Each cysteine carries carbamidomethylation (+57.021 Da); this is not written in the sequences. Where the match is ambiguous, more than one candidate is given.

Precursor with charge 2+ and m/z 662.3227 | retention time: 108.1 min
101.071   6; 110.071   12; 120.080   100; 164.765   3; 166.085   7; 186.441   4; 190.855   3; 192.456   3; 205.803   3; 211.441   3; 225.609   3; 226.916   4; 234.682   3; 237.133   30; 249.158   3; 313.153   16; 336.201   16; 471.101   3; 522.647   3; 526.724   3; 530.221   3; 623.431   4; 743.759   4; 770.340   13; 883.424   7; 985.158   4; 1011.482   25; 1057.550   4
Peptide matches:
* VHVFGDDLQFF 99%
Mods: none
Molecular formula: C64H86N14O17
Precursor mass error: +1.0 ppm
Matched intensity: 79%
Backbone bonds with an ion: 6 of 10
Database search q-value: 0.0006
Source protein: BMA-TTLL-12 (Bma-ttll-12, A0A0K0J8I0)
Position in protein: 370-380
Protein's organism: Brugia malayi
Order not fixed by the main ion series: V1-H2, F4-D7
Peak assignments: 101.071 immonium Q, 110.071 immonium H, 120.080 immonium F, 166.085 y1, 237.133 b2, 313.153 y2, 336.201 b3, 770.340 b7, 883.424 b8, 1011.482 b9

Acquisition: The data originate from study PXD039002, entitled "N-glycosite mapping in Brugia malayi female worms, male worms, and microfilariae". Species sampled: Brugia malayi. Conditions of this sample: material: whole worms; time: adult female; treatment: PNGase F deglycosylation in 18O water; extract: total tryptic peptides (no enrichment). The sample was digested using trypsin. For these measurements the instrument was Q Exactive and fragmentation was done by HCD.